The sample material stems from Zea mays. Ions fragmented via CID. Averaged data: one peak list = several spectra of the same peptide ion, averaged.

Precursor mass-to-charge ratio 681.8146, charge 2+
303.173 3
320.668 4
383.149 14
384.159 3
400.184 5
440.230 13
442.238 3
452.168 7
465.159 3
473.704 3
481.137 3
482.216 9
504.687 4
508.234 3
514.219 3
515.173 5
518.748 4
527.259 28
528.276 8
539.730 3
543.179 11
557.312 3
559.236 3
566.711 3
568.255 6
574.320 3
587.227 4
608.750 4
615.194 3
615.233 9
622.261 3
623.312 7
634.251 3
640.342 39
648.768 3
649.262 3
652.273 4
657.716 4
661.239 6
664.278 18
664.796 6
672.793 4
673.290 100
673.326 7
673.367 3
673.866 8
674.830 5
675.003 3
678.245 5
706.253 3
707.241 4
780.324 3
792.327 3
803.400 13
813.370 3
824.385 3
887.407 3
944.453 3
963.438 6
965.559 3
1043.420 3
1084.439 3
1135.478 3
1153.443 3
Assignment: QVGDC[Carbamidomethyl]YLSHQR (confidence 99%)
Modified residues: carbamidomethylation on C5; Calculated mass: 1361.6146 Da
Assignments:
| m/z | ion |
|---|---|
| 303.173 | y2 |
| 320.668 | y5++ |
| 383.149 | b4-NH3 |
| 384.159 | b4-NH3 M+1 |
| 400.184 | b4 |
| 440.230 | y3 |
| 473.704 | y7-NH3++ |
| 482.216 | y7++ |
| 527.259 | y4 |
| 539.730 | y8++ |
| 543.179 | b5-NH3 |
| 559.236 | y9-H2O++ |
| 568.255 | y9++ |
| 623.312 | y5-NH3 |
| 640.342 | y5 |
| 672.793 | prec-H2O++ |
| 673.290 | prec-NH3++ |
| 706.253 | b6-NH3 |
| 803.400 | y6 |
| 963.438 | y7 |
| 1043.420 | b9-NH3 |
| 1135.478 | y9 |